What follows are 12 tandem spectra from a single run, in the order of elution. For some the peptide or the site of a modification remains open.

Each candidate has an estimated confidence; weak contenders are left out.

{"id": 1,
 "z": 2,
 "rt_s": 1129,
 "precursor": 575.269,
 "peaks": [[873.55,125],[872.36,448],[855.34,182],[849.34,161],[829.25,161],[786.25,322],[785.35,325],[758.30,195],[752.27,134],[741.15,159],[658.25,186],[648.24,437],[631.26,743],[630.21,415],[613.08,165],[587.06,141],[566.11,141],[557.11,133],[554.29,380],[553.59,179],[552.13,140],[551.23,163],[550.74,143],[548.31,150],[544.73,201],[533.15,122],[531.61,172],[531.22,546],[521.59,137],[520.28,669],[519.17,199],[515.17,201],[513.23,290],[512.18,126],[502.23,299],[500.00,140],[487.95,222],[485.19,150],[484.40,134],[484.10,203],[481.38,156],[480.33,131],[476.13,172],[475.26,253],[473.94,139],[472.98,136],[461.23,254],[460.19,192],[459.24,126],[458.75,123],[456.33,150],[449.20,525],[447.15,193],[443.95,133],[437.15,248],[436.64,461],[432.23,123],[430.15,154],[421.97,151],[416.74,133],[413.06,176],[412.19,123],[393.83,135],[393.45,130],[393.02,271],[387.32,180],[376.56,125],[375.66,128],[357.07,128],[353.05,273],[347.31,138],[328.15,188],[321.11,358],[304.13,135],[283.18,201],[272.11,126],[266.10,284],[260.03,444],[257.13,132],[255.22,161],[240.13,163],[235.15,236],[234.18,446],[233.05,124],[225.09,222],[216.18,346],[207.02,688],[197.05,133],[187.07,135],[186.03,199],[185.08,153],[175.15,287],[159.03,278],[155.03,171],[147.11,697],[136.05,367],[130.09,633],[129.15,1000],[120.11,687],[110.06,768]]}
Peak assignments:
ion	m/z
y1 +K	147.11
y2 +S	234.18
y3 +S	321.11
y5 +GA	449.20
y6 +A	520.28
y7 +Q	648.24
y8 +H	785.35
y9 +S	872.36
y9^2	436.64
b5	630.21
b7 +AG	758.30
b8 +A	829.25
y1-H2O	129.15
y3-NH3	304.13
y9-NH3	855.34
b2-H2O	260.03
b4-H2O	484.10
b4 or y6-H2O	502.23
immonium H	110.06
immonium F	120.11
y9 isotope	873.55
Interpretation: [Carbamyl]-SFSHQAGASSK [85%]
Modifications: carbamylation on the N-terminus
Calculated monoisotopic mass: 1148.5210 Da
Bonds covered: 9 of 10
Observed mass: 1148.523 Da

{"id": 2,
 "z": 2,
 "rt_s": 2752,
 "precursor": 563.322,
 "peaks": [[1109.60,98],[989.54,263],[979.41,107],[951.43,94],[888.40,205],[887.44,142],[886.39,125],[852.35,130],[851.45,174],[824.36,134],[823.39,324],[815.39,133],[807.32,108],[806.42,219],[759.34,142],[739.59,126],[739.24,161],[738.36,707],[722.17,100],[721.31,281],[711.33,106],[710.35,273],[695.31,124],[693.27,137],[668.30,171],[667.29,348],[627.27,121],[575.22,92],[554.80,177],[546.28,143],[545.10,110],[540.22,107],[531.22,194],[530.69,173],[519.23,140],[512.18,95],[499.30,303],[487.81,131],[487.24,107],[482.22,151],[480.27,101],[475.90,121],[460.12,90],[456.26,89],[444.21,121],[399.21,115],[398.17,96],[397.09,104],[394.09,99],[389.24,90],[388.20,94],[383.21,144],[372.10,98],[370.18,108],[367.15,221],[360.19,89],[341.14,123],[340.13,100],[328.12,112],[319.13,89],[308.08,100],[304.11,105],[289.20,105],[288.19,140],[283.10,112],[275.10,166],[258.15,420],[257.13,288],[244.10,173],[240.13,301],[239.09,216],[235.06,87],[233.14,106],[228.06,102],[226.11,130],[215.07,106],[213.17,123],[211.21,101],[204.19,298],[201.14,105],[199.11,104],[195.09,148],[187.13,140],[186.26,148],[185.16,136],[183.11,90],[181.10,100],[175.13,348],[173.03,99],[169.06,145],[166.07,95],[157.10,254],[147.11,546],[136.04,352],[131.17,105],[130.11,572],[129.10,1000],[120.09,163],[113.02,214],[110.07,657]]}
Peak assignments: none
Interpretation: no peptide assigned
Observed mass: 1124.629 Da

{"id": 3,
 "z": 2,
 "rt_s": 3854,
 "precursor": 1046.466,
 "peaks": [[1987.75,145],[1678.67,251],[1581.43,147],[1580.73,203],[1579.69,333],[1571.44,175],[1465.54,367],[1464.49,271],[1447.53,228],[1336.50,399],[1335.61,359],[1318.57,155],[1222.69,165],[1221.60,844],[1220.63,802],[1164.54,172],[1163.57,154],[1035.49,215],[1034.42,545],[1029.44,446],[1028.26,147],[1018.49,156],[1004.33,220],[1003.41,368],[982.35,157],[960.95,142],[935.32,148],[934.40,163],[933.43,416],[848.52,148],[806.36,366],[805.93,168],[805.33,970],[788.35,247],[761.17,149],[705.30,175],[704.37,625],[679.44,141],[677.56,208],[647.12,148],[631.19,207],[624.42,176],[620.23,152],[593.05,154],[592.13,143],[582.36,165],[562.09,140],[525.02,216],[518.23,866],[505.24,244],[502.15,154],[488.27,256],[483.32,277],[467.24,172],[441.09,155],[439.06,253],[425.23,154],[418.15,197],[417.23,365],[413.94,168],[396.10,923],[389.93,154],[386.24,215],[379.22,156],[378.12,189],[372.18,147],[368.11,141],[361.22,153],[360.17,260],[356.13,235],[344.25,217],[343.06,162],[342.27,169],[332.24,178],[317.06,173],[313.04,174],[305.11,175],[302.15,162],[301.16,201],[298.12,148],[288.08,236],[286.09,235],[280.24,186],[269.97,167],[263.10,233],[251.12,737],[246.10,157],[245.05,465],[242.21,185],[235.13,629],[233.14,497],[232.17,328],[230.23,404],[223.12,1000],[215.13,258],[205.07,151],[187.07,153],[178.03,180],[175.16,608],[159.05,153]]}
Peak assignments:
ion	m/z
y1 +R	175.16
y2 +G	232.17
y3 +Q	360.17
y4 +G	417.23
y5 +T	518.23
y6 +W	704.37
y7 +T	805.33
y8 +K	933.43
y9 +T	1034.42
y10 +E	1163.57
y10^2	582.36
y11 +G	1220.63
y12 +N[Deamidated]	1335.61
y14 +DE	1579.69
y15 +V	1678.67
b2 +YS	251.12
y2-NH3	215.13
y3-H2O	342.27
y7-NH3	788.35
y12-NH3	1318.57
b2-H2O	233.14
b3-H2O	396.10
a2	223.12
a3	386.24
immonium W	159.05
y6 isotope	705.30
y8 isotope	934.40
y9 isotope	1035.49
y14 isotope	1580.73
Interpretation: YSYVDEN[Deamidated]GETKTWTGQGR [90%]
Modifications: deamidation on N7
Calculated monoisotopic mass: 2090.9181 Da
Bonds covered: 15 of 17
Observed mass: 2090.917 Da

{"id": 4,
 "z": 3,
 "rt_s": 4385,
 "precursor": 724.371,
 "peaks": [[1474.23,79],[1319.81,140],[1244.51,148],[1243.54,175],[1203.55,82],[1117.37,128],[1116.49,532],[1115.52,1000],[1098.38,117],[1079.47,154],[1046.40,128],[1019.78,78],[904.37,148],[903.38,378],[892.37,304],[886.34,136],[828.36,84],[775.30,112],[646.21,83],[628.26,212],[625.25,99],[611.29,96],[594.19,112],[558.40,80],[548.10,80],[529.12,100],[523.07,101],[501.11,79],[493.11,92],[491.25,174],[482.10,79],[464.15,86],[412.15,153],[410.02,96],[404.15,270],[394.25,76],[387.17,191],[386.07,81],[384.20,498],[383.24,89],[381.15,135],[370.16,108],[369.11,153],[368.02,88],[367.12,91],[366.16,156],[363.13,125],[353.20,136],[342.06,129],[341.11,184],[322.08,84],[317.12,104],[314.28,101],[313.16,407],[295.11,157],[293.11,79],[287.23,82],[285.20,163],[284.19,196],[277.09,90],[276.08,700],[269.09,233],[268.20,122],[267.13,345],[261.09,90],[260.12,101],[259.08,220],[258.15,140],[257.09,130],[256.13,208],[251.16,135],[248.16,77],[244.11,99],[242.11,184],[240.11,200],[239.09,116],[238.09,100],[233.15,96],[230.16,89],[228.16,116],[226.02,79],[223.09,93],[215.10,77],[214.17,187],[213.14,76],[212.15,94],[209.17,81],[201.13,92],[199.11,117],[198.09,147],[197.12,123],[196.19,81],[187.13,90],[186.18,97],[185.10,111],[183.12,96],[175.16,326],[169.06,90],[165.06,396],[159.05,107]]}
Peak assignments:
ion	m/z
y1 +R	175.16
y4 +SQT	491.25
y5 +H	628.26
y6 +F	775.30
y7 +Q	903.38
y9 +PD	1115.52
y9^2	558.40
y10 +K	1243.54
y13^3 +TGV	501.11
y15^2 +PG	828.36
y5-NH3	611.29
y7-NH3	886.34
a2	248.16
y2-H2O or b2-H2O	258.15
y2 or b2	276.08
y3-NH3 or b3-NH3	387.17
y3 or b3	404.15
y7 isotope	904.37
y9 isotope	1116.49
y10 isotope	1244.51
Interpretation: FQQLPGTGVKPDQFHSQTR [95%]
Modifications: none
Calculated monoisotopic mass: 2170.0919 Da
Bonds covered: 9 of 18
Observed mass: 2170.091 Da

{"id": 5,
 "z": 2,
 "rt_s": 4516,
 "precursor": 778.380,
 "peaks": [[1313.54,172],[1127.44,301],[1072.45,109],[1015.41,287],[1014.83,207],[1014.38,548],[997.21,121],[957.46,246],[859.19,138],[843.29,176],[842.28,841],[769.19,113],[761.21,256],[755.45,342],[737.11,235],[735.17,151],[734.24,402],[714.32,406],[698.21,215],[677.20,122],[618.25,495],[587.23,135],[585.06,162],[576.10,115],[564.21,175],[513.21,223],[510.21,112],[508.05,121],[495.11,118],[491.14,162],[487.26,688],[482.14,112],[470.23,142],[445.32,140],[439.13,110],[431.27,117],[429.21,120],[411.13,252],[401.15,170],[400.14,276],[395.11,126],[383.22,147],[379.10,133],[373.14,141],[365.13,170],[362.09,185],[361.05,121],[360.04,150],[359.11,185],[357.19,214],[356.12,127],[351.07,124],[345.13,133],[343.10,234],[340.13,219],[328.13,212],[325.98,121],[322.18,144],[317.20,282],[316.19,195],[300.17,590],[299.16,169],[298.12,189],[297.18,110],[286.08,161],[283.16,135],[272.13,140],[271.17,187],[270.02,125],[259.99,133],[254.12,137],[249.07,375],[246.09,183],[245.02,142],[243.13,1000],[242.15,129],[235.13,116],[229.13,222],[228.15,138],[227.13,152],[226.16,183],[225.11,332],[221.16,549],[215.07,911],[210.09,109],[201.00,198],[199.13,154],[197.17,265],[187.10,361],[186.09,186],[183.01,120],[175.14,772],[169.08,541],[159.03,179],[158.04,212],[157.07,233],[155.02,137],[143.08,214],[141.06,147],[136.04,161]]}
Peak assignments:
ion	m/z
y1 +R	175.14
y2 +A	246.09
y3 +A	317.20
y5 +GL	487.26
y6 +M	618.25
y7 +H	755.45
y8 +S	842.28
y9 +D	957.46
y10 +G	1014.38
y11 +I	1127.44
y13 +GE	1313.54
b2 +IE	243.13
b3 +G	300.17
b4 +E	429.21
b7 +IGD	714.32
y1-H2O	157.07
y2-NH3	229.13
b2-H2O	225.11
b4-H2O	411.13
a2	215.07
y8 isotope	843.29
Interpretation: IEGEIGDSHMGLAAR [99%]
Modifications: none
Calculated monoisotopic mass: 1554.7460 Da
Bonds covered: 12 of 14
Observed mass: 1554.745 Da

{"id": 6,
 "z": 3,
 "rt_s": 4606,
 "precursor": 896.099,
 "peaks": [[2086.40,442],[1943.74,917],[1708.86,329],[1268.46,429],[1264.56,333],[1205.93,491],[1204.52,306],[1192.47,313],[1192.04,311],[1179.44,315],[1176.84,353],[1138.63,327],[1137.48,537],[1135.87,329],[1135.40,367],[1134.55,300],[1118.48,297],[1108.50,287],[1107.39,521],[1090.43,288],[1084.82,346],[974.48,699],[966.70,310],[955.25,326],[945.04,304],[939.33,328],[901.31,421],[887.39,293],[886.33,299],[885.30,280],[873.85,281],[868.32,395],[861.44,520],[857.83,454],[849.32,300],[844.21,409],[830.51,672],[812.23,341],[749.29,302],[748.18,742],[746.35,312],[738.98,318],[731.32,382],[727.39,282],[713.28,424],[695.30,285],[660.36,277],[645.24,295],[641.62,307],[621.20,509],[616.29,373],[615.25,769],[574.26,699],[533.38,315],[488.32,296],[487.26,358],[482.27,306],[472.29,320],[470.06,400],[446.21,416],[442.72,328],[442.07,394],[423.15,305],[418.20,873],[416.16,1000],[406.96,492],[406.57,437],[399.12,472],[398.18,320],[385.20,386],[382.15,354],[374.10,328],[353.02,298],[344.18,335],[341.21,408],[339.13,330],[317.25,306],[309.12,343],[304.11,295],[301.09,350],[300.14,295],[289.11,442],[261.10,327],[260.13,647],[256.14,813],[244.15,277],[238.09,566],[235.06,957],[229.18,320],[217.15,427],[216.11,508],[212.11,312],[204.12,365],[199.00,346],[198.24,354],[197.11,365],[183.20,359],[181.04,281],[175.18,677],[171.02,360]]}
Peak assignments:
ion	m/z
y2 +LK	260.13
y3 +G	317.25
y4 +G	374.10
y8	868.32
y9 +A	939.33
y16^2	857.83
b2 +[Carbamyl]-RT	301.09
b3 +D	416.16
b4 +A	487.26
b4^2	244.15
b5 +Q	615.25
b7 +NT	830.51
b8 +A	901.31
b10 +AY	1135.40
b14^2	738.98
b18^2	974.48
y3-NH3	300.14
y17-NH3^2	885.30
b10-NH3	1118.48
b12-NH3^2	645.24
b5 isotope	616.29
Interpretation: [Carbamyl]-RTDAQNTAAYIGNGDRAETYTGGLK [90%]
Modifications: carbamylation on the N-terminus
Calculated monoisotopic mass: 2685.2743 Da
Bonds covered: 15 of 24
Observed mass: 2685.275 Da

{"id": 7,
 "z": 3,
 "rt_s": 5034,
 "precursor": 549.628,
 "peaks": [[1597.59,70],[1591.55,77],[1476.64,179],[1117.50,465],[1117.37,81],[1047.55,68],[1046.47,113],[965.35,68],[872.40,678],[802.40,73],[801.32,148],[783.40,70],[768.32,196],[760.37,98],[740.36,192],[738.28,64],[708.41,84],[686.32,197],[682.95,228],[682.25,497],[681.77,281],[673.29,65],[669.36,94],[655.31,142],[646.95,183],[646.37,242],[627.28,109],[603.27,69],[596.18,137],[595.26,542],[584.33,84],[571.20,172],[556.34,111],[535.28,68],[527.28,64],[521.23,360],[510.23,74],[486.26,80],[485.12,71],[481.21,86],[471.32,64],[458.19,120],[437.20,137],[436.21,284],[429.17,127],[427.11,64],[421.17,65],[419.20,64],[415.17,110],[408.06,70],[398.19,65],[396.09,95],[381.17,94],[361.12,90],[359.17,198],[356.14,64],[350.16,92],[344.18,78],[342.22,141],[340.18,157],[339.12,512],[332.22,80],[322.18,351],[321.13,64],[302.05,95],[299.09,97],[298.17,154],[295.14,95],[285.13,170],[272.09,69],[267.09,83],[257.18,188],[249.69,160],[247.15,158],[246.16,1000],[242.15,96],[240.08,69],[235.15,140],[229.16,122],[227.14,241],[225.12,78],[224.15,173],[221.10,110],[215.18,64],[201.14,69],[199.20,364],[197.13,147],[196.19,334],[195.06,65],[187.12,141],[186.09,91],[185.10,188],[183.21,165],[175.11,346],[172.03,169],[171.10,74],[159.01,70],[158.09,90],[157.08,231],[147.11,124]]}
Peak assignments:
ion	m/z
y1 +R	175.11
y2 +A	246.16
y3 +D	361.12
y4^2 +H	249.69
y5 +P	595.26
y5^2	298.17
y6 +I	708.41
y7^2 +Q	419.20
y8 +E	965.35
y11^2 +GLR	646.37
y12^2 +A	681.77
y13^2 +I	738.28
b2 +[Carbamyl]-GA	172.03
b3 +I	285.13
b4 +A	356.14
y1-H2O	157.08
y2-NH3	229.16
y3-NH3	344.18
y4-NH3	481.21
b3-H2O	267.09
a3	257.18
y5 isotope	596.18
Interpretation: [Carbamyl]-GAIAGLREQIPHDAR [85%]
Modifications: carbamylation on the N-terminus
Calculated monoisotopic mass: 1645.8649 Da
Bonds covered: 11 of 14
Observed mass: 1645.862 Da

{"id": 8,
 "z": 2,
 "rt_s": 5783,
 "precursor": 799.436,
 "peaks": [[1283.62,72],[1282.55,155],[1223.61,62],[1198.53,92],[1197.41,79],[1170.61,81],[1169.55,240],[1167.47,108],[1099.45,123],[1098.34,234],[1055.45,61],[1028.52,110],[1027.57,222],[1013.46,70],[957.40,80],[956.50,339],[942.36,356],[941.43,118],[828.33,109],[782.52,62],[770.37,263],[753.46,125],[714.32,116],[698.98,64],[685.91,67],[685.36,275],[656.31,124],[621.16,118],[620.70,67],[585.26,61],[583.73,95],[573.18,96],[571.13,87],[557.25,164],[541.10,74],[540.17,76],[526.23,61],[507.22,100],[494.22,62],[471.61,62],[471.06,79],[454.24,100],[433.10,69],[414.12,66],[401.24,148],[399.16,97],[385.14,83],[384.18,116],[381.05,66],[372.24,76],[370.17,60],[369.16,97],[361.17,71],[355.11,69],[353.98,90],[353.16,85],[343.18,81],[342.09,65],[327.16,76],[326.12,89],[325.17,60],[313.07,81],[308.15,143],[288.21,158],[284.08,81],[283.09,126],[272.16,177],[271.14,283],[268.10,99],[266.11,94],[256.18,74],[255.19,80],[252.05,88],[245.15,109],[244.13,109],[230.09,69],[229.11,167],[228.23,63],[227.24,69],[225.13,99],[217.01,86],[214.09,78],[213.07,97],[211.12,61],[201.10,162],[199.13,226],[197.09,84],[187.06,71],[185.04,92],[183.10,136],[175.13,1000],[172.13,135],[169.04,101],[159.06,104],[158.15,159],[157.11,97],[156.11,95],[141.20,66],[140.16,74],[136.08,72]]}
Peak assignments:
ion	m/z
y1 +R	175.13
y2 +L	288.21
y3 +L	401.24
y5 +GV	557.25
y6 +V	656.31
y7 +N	770.37
y9 +GE	956.50
y10 +A	1027.57
y13^2 +EGR	685.36
b2 +LD	229.11
b5 +EGR	571.13
b8 +AGE	828.33
b9 +N	942.36
b11 +VG	1098.34
b12 +V	1197.41
y1-H2O	157.11
y2-NH3	271.14
y3-NH3	384.18
y7-NH3	753.46
y12-NH3	1223.61
b2-H2O	211.12
a2	201.10
a10	1013.46
y9 isotope	957.40
y10 isotope	1028.52
b11 isotope	1099.45
Interpretation: LDEGRAGENVGVLLR [99%]
Modifications: none
Calculated monoisotopic mass: 1596.8584 Da
Bonds covered: 10 of 14
Observed mass: 1596.857 Da

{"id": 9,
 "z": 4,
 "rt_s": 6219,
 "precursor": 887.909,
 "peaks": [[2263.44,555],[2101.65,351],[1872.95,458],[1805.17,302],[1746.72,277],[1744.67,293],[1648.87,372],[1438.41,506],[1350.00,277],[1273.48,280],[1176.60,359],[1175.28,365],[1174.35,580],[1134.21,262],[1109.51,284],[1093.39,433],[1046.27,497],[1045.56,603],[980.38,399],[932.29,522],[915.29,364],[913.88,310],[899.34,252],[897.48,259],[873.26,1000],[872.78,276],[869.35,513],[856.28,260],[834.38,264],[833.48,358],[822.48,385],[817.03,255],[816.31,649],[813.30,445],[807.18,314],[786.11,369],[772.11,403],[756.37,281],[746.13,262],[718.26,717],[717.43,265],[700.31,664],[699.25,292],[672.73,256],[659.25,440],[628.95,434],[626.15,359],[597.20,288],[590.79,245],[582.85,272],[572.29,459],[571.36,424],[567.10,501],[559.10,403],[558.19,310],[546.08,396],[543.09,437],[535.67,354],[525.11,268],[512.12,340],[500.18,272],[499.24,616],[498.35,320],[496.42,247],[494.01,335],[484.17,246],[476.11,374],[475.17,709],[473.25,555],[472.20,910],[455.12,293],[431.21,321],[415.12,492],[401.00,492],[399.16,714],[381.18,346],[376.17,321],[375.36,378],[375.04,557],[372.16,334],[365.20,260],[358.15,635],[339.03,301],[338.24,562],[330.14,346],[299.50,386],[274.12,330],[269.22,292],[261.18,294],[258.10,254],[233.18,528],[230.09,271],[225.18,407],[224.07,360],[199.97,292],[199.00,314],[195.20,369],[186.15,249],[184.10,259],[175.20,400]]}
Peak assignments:
ion	m/z
y1 +R	175.20
y2 +Y	338.24
y3 +H	475.17
y5 +EN	718.26
y6 +D	833.48
y7 +V	932.29
y8 +L	1045.56
y9 +E	1174.35
y10 +V	1273.48
y14	1744.67
y14^2	872.78
y20^2	1176.60
y22^3 +QS	856.28
b2 +LF	261.18
b3 +N	375.04
b4 +H	512.12
a2	233.18
a4	484.17
a5	597.20
b24-H2O^2 or b24-NH3^2	1350.00
y9 isotope	1175.28
Interpretation: LFNHLENNQSQSN[Deamidated]GGYPPYNVELVDENHYR [35%]; LFNHLEN[Deamidated]NQSQSNGGYPPYNVELVDENHYR [20%]; LFN[Deamidated]HLENNQSQSNGGYPPYNVELVDENHYR [20%]; LFNHLENNQSQSNGGYPPYN[Deamidated]VELVDENHYR [15%]
The doubt is over which residue is modified.
Observed mass: 3547.607 Da

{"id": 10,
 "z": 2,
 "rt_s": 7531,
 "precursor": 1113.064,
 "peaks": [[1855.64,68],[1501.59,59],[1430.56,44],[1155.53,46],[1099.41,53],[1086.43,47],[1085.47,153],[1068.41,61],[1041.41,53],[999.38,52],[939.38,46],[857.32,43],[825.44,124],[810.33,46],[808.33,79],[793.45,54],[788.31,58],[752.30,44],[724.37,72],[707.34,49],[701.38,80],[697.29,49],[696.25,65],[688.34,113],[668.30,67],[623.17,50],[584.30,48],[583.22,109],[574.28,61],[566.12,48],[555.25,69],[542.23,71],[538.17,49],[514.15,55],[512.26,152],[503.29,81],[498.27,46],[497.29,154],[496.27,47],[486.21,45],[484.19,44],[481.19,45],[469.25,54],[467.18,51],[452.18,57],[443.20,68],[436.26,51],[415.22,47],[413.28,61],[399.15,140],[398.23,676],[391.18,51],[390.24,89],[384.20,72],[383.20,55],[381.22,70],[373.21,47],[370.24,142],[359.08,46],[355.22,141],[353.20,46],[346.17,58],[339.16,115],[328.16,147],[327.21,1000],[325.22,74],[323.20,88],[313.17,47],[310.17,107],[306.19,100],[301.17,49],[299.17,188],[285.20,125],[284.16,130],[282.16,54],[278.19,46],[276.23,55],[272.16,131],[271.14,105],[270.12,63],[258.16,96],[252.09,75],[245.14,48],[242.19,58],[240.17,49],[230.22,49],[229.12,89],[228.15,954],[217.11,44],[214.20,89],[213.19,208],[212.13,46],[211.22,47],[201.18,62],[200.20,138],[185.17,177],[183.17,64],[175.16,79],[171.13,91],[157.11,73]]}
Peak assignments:
ion	m/z
y2 +EK	276.23
y3 +N	390.24
y4 +L	503.29
y5 +A	574.28
y6 +N	688.34
y7 +H	825.44
y9 +PY	1085.47
y12 +SEE	1430.56
y13 +A	1501.59
b2 +[Carbamyl]-AL	228.15
b3 +V	327.21
b4 +A	398.23
b5 +V	497.29
b7 +NL	724.37
y2-H2O	258.16
y3-NH3	373.21
y4-NH3	486.21
y9-NH3	1068.41
b3-NH3	310.17
b4-NH3	381.22
a2	200.20
a3	299.17
a4	370.24
a5	469.25
a6	583.22
b4 isotope	399.15
b5 isotope	498.27
y9 isotope	1086.43
Interpretation: [Carbamyl]-ALVAVNLASEEPYHNALNEK [90%]
Modifications: carbamylation on the N-terminus
Calculated monoisotopic mass: 2224.1124 Da
Bonds covered: 13 of 19
Observed mass: 2224.113 Da

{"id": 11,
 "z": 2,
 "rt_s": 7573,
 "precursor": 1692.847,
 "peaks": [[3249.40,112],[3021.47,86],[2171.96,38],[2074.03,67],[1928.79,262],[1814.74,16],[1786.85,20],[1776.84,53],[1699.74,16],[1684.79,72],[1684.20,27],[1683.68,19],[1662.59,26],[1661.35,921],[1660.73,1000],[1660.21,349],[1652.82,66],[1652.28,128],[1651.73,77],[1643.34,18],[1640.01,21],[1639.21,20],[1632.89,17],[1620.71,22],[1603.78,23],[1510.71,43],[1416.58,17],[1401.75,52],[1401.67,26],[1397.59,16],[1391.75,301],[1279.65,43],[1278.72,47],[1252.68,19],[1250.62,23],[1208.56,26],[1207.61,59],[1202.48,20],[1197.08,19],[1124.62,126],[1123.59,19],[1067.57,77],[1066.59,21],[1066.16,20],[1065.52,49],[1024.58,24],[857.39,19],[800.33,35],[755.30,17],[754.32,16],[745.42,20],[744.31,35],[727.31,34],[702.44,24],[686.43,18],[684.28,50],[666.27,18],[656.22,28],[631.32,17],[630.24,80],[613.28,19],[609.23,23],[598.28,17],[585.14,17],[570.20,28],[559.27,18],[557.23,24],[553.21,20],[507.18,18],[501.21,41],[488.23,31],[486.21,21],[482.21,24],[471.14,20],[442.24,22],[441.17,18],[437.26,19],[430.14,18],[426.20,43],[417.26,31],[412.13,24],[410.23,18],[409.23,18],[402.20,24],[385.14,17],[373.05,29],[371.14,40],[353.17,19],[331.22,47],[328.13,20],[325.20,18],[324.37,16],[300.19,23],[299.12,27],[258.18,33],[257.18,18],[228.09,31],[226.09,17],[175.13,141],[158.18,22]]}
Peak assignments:
ion	m/z
y1 +R	175.13
y3 +LE	417.26
y4 +A	488.23
y5 +A	559.27
y7 +NA	744.31
y8 +I	857.39
y10 +PL	1067.57
y11 +G	1124.62
y16	1684.79
b4	371.14
b8	800.33
b16	1699.74
b18 +ND	1928.79
b23^2	1207.61
y1-NH3	158.18
y4-NH3	471.14
y7-NH3	727.31
b4-H2O	353.17
b7-NH3	684.28
b14-NH3	1397.59
b6 or y6	630.24
y7 isotope	745.42
Interpretation: LGEAMQAVQFGNPAERNDIAM[Oxidation]GPLINAAALER as its M+1 isotope [90%]
Modifications: oxidation on M21
Calculated monoisotopic mass: 3382.6762 Da
Bonds covered: 13 of 31
Observed mass: 3383.679 Da (M+1 peak)

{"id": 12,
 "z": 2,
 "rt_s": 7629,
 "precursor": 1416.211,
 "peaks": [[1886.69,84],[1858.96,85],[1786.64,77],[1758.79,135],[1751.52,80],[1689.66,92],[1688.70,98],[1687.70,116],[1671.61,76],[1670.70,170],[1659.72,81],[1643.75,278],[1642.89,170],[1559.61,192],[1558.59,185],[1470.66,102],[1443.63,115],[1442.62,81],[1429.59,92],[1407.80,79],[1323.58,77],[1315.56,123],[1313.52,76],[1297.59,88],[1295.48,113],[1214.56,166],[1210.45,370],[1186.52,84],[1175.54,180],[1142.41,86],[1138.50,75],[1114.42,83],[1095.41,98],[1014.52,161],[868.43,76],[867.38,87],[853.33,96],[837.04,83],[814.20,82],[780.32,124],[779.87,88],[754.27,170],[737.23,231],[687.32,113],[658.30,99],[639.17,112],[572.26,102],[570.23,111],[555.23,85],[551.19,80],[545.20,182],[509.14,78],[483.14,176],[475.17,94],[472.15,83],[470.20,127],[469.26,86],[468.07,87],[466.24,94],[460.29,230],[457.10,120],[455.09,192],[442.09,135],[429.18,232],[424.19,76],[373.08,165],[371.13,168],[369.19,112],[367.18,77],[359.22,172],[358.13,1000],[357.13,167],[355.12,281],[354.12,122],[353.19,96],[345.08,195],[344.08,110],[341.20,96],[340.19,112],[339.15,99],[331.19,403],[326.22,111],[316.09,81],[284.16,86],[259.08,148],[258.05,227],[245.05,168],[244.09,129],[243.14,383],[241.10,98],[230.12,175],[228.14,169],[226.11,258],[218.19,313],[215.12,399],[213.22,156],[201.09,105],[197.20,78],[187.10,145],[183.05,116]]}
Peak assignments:
ion	m/z
y2 +AK	218.19
y3 +L	331.19
y4 +E	460.29
y6 +VQ	687.32
b2 +IE	243.14
b3 +D	358.13
b4 +V	457.10
b9	1095.41
b10 +D	1210.45
b11 +I	1323.58
b12 +F	1470.66
b14 +SL	1670.70
y2-NH3	201.09
b3-H2O	340.19
a2	215.12
a4	429.18
b3 isotope	359.22
b14 isotope	1671.61
Interpretation: IEDVPQEQRDIFSLTNEEVQELAK as its M+1 isotope [98%]
Modifications: none
Calculated monoisotopic mass: 2829.4032 Da
Bonds covered: 12 of 23
Observed mass: 2830.407 Da (M+1 peak)

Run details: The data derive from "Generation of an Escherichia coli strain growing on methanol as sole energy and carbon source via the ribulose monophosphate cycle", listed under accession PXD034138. Sample source (organism): Escherichia coli. The study compares the proteome of an ancestral methanol-dependent Escherichia coli strain (BW25113 ΔfrmA ΔtpiA expressing mdh, hps and phi) grown on methanol plus pyruvate with that of an evolved synthetic methylotroph grown on methanol alone. Five biological replicate cultures per strain were harvested at mid-exponential phase and analysed by label-free proteomics. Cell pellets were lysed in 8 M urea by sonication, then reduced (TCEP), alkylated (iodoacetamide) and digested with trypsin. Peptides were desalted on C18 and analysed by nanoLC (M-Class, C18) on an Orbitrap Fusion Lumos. The sample: material: cells. The protease used was trypsin. Instrument = Orbitrap Fusion Lumos. Fragment m/z values are accurate only to about 0.5.